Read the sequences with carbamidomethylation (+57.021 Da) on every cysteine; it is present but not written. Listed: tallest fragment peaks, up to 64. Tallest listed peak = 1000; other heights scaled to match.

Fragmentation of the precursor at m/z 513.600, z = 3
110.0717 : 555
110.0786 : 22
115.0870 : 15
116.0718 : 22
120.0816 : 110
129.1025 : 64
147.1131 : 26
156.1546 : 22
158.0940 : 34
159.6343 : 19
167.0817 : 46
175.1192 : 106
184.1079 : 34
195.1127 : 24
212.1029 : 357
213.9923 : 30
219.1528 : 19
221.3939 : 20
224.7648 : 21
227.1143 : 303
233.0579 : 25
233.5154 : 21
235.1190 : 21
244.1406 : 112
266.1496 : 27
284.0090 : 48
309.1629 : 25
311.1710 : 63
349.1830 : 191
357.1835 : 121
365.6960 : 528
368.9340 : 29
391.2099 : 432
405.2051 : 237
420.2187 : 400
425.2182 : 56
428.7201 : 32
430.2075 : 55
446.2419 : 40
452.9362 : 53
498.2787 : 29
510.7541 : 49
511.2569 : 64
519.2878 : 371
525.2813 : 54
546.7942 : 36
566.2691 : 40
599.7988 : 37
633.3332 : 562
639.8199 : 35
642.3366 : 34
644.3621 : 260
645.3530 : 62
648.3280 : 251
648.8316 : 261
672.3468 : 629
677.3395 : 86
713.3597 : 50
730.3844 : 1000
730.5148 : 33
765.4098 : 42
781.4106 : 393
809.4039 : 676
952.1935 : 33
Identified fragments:
175.1192	y1
349.1830	y3
420.2187	y4
519.2878	y5
633.3332	y6
730.3844	y7
365.6960	y7 2+
599.7988	y11 2+
648.3280	y12 2+
244.1406	b2
525.2813	b5
672.3468	b6
809.4039	b7
405.2051	b7 2+
510.7541	b9 2+
158.0940	y1-NH3
713.3597	y7-NH3
357.1835	y7-NH3 2+
425.2182	y8-H2O 2+
639.8199	y12-NH3 2+
227.1143	b2-NH3
781.4106	a7
184.1079	internal PN-CO
195.1127	internal PP
212.1029	internal PN
235.1190	internal HP
311.1710	internal PNV
566.2691	internal PPSFH
110.0717	imm. H
120.0816	imm. F
648.8316	y12 2+ isotope
Potential peptides:
  SRPPSFHPNVASSR: almost certain
Theoretical neutral mass: 1537.7750 Da
Intensity explained: 81%
Protein: Segment polarity protein dishevelled homolog DVL-1 (DVL1, O14640)
Taxon: Homo sapiens

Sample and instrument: This sample is of Homo sapiens origin. The fragments were produced by HCD.